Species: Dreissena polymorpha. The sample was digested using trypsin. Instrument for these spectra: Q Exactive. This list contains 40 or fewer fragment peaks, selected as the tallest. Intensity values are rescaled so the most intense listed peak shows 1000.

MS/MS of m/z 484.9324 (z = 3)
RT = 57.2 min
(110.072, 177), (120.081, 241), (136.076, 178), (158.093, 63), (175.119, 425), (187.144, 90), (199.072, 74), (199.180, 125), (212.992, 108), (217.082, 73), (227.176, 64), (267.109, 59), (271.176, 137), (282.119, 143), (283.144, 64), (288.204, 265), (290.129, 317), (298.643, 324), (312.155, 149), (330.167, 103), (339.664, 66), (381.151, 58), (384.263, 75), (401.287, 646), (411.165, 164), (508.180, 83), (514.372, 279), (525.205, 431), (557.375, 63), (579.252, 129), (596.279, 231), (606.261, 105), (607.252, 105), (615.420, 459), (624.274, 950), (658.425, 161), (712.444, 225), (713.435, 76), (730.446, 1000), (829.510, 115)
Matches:
  SGHENVVDTLLIR | 0.99
Mods: none; Chemical formula: C62H105N19O21; Monoisotopic mass: 1451.7732 Da; Mass error: +1.5 ppm; Matched intensity: 76%; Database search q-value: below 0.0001; Protein: Ankyrin (DPMN_032706, A0A9D4RKC4); Precursor neutral mass: 1451.775 Da
Annotated peaks:
y6+: 730.45
b6+: 624.27
y3+: 401.29
y5+: 615.42
b5+: 525.21
y1+: 175.12
y4+: 514.37
y2+: 288.20
a6+: 596.28
imm H: 110.07
b4+: 411.17
internal-DTL-H2O: 312.16
b3+: 282.12
y2-NH3+: 271.18
internal-LL-CO: 199.18
y7+: 829.51
b6-NH3+: 607.25
b6-H2O+: 606.26
internal-DTL: 330.17
b5-NH3+: 508.18
y3-NH3+: 384.26
internal-DT-H2O: 199.07
internal-DT: 217.08
internal-LL: 227.18
y1-NH3+: 158.09
internal-HE: 267.11
internal-HEN: 381.15